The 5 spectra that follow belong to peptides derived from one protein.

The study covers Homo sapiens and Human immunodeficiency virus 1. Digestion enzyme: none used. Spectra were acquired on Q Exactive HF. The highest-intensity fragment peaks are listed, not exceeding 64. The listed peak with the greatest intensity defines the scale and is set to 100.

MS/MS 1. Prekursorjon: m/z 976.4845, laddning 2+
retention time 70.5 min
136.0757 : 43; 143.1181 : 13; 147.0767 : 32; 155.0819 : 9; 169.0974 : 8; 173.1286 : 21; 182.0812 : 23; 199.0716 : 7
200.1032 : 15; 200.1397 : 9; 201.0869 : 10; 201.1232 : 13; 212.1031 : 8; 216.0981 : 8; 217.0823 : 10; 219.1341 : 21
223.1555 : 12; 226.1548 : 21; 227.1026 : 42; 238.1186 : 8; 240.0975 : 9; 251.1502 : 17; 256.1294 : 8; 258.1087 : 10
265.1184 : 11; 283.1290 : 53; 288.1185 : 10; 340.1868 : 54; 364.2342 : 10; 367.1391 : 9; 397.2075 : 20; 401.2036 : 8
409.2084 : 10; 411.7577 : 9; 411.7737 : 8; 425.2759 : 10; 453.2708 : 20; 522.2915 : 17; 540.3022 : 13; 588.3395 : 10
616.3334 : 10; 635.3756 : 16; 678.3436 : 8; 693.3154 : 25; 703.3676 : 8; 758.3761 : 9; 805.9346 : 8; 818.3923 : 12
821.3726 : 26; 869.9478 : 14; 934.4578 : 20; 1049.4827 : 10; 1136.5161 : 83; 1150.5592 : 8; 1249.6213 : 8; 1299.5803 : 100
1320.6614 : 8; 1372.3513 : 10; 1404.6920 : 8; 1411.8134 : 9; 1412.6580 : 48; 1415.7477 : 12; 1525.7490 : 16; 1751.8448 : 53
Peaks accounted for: {"y1": 147.0767, "y6": 693.3154, "y7": 821.3726, "y8": 934.4578, "y9": 1049.4827, "y10": 1136.5161, "y11": 1299.5803, "y12": 1412.6580, "y13": 1525.7490, "y15": 1751.8448, "b2": 201.1232, "b5": 540.3022, "b12": 1415.7477, "y2-H2O": 258.1087, "b4-H2O": 409.2084, "b5-H2O": 522.2915, "b6-H2O": 635.3756, "a2": 173.1286, "int. SE-H2O": 199.0716, "int. SE": 217.0823, "int. PE": 227.1026, "int. IPE": 340.1868, "int. IPEL": 453.2708, "int. PELLY": 616.3334, "int. PELLYS": 703.3676, "Y immonium": 136.0757}
Peptide matches:
#1 SIPELLYSDLQRSSSEQ - confident, 99%

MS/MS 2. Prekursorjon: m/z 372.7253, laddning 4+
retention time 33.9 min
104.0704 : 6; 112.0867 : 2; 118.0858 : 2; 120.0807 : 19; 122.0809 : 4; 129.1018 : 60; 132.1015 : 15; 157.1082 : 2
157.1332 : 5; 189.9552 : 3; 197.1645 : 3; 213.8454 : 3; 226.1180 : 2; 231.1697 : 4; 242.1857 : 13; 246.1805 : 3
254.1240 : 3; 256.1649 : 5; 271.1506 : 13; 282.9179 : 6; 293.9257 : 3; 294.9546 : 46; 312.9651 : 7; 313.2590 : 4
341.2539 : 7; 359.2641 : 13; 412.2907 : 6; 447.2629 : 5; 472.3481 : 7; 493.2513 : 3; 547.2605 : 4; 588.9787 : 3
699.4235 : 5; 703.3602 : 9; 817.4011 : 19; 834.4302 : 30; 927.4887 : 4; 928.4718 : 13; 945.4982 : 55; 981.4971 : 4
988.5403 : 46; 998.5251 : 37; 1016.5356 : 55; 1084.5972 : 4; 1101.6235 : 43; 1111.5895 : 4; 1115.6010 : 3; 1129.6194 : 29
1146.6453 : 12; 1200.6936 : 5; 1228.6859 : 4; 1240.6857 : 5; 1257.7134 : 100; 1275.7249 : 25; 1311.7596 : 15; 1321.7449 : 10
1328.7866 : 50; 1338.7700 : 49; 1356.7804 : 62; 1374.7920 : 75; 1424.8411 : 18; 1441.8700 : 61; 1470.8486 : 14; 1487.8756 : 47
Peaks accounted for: {"y1": 132.1015, "y2": 231.1697, "y3": 359.2641, "y4": 472.3481, "b2": 271.1506, "b4": 547.2605, "b5": 703.3602, "b6": 817.4011, "b7": 945.4982, "b8": 1016.5356, "b9": 1129.6194, "b10": 1257.7134, "b11": 1356.7804, "y3-H2O": 341.2539, "b2-NH3": 254.1240, "b7-H2O": 927.4887, "b7-NH3": 928.4718, "b8-H2O": 998.5251, "b10-NH3": 1240.6857, "b11-H2O": 1338.7700, "a8": 988.5403, "a9": 1101.6235, "a11": 1328.7866, "p": 1487.8756, "int. IK": 242.1857, "int. AIKV": 412.2907, "R-NH3 immonium": 112.0867, "F immonium": 120.0807}
Peptide matches:
#1 RNFERNKAIKVI - confident, 99%

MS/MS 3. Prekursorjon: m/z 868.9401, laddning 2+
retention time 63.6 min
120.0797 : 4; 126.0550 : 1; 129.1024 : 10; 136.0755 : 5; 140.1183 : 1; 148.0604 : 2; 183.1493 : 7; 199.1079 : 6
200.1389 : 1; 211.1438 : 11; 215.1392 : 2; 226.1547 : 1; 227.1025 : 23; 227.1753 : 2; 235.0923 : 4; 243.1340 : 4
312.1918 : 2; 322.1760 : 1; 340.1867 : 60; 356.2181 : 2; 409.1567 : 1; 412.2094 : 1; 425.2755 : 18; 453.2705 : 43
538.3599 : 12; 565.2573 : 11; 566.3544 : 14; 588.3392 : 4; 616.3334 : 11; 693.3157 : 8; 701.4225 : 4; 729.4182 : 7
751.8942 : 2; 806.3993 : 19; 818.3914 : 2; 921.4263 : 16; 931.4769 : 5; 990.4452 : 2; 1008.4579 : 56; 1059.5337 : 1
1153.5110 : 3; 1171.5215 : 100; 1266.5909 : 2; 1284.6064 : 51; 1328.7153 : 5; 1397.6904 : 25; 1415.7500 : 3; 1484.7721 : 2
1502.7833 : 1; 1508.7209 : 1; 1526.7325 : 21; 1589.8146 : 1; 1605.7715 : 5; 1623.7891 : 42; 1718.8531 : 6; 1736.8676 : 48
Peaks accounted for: {"y1": 148.0604, "y2": 235.0923, "y4": 409.1567, "y5": 565.2573, "y6": 693.3157, "y7": 806.3993, "y8": 921.4263, "y9": 1008.4579, "y10": 1171.5215, "y11": 1284.6064, "y12": 1397.6904, "y13": 1526.7325, "y14": 1623.7891, "b2": 211.1438, "b3": 340.1867, "b4": 453.2705, "b5": 566.3544, "b6": 729.4182, "b8": 931.4769, "b11": 1328.7153, "b12": 1415.7500, "b13": 1502.7833, "b13 2+": 751.8942, "b14": 1589.8146, "y9-H2O": 990.4452, "y10-H2O": 1153.5110, "y11-H2O": 1266.5909, "y13-H2O": 1508.7209, "y14-H2O": 1605.7715, "b3-H2O": 322.1760, "b13-H2O": 1484.7721, "a2": 183.1493, "a3": 312.1918, "a4": 425.2755, "a5": 538.3599, "a6": 701.4225, "p": 1736.8676, "int. PE-CO": 199.1079, "int. EL-CO": 215.1392, "int. PE": 227.1025, "int. LL": 227.1753, "int. EL": 243.1340, "int. ELL": 356.2181, "int. PELLY": 616.3334, "Y immonium": 136.0755}
Peptide matches:
#1 IPELLYSDLQRSSSE - confident, 99%

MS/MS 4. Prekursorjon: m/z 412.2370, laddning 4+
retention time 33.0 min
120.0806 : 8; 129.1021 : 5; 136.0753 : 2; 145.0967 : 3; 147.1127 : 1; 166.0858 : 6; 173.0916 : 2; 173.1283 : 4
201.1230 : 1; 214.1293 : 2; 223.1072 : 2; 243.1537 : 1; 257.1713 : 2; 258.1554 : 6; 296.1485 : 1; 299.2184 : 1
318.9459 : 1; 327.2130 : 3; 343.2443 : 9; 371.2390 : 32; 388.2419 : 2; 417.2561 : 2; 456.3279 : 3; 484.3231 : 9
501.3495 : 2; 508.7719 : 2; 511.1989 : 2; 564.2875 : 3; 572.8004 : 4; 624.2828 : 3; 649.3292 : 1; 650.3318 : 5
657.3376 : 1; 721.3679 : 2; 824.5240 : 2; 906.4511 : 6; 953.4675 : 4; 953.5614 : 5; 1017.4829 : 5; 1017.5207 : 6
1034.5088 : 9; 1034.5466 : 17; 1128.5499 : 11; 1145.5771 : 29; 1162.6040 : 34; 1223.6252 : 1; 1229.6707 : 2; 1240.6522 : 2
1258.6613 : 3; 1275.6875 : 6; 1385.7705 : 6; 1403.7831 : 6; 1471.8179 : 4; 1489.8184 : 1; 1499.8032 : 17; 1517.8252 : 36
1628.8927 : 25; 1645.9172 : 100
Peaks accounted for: {"y1": 147.1127, "y3": 417.2561, "y8": 1034.5466, "y9": 1162.6040, "y10": 1275.6875, "y12": 1489.8184, "b2": 258.1554, "b3": 371.2390, "b4": 484.3231, "b8": 953.5614, "b10": 1229.6707, "b11": 1385.7705, "b12": 1499.8032, "y1-H2O": 129.1021, "y8-NH3": 1017.5207, "y8-H2O 2+": 508.7719, "y9-NH3": 1145.5771, "y9-H2O 2+": 572.8004, "y10-NH3": 1258.6613, "y12-H2O": 1471.8179, "a3": 343.2443, "a4": 456.3279, "p": 1645.9172, "F immonium": 120.0806}
Peptide matches:
#1 RTLLQARNFERNK - confident, 99%

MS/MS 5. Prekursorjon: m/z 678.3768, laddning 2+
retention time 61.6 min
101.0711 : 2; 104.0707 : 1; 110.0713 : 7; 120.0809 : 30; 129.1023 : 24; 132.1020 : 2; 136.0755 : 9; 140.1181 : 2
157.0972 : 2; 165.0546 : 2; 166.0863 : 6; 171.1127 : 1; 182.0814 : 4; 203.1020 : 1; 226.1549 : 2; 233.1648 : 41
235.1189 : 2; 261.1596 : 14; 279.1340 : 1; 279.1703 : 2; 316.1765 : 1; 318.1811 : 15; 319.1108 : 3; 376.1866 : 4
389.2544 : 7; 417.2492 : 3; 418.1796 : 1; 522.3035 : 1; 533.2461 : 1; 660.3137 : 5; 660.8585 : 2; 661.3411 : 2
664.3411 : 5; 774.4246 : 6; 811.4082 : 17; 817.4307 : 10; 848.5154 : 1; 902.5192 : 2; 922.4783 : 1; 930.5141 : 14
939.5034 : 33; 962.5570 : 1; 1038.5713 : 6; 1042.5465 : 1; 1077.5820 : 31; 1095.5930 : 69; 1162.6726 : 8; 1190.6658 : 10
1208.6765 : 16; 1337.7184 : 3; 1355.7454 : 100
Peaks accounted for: {"y1": 166.0863, "y2": 279.1703, "y5": 664.3411, "y6": 811.4082, "y7": 939.5034, "y8": 1038.5713, "y9": 1095.5930, "y10": 1208.6765, "b2": 261.1596, "b3": 318.1811, "b4": 417.2492, "b7": 848.5154, "b8": 962.5570, "b9": 1077.5820, "b10": 1190.6658, "y3-H2O": 376.1866, "y7-NH3": 922.4783, "a2": 233.1648, "a4": 389.2544, "a10": 1162.6726, "p": 1355.7454, "int. GV-CO": 129.1023, "int. GV": 157.0972, "int. IG": 171.1127, "int. FRND": 533.2461, "F immonium": 120.0809}
Peptide matches:
#1 FIGVKFRNDLF - confident, 99%

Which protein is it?
C-C chemokine receptor type 7 (CCR7, P32248, Homo sapiens).

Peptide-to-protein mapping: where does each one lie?
SIPELLYSDLQRSSSEQ (190-206), IPELLYSDLQRSSSE (191-205), RTLLQARNFERNK (248-260), RNFERNKAIKVI (254-265), FIGVKFRNDLF (328-338).

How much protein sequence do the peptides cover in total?
46 of 378 residues covered (12%).